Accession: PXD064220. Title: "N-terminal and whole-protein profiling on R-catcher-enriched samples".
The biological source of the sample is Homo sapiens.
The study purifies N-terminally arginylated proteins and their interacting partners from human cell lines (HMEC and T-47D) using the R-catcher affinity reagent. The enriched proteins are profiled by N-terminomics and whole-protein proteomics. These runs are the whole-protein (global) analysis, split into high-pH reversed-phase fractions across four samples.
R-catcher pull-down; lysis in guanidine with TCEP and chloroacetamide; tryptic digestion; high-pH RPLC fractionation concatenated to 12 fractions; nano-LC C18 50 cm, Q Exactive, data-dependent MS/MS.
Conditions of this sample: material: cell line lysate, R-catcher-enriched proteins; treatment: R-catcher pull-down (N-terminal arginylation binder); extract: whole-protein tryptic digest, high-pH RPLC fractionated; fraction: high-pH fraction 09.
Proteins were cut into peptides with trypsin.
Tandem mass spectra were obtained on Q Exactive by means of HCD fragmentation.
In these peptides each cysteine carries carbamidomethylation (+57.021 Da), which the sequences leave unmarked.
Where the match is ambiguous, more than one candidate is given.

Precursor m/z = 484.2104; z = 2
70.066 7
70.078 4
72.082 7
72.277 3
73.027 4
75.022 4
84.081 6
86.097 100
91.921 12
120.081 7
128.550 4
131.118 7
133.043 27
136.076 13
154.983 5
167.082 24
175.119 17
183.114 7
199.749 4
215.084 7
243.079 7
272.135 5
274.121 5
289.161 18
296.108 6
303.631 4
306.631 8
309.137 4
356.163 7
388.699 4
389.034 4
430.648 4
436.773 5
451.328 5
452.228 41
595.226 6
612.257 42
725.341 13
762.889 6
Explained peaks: 175.119 [y1+], 289.161 [y2+], 452.228 [y3+], 612.257 [y4+], 306.631 [y4++], 725.341 [y5+], 243.079 [b2+], 356.163 [b3+], 272.135 [y2-NH3+], 595.226 [y4-NH3+], 215.084 [a2+], 274.121 [internal LC], 86.097 [immonium L/I], 133.043 [immonium C(cam)], 136.076 [immonium Y]
Peptide: [-17.0265]-QMLCYNR (98%)
Chemical formula: C40H62N12O12S2
Theoretical neutral mass: 966.4052 Da
Explained intensity: 68%
Bond coverage: 5 of 6
From protein: Mitochondrial-processing peptidase subunit beta (PMPCB, O75439)
Location: 425-431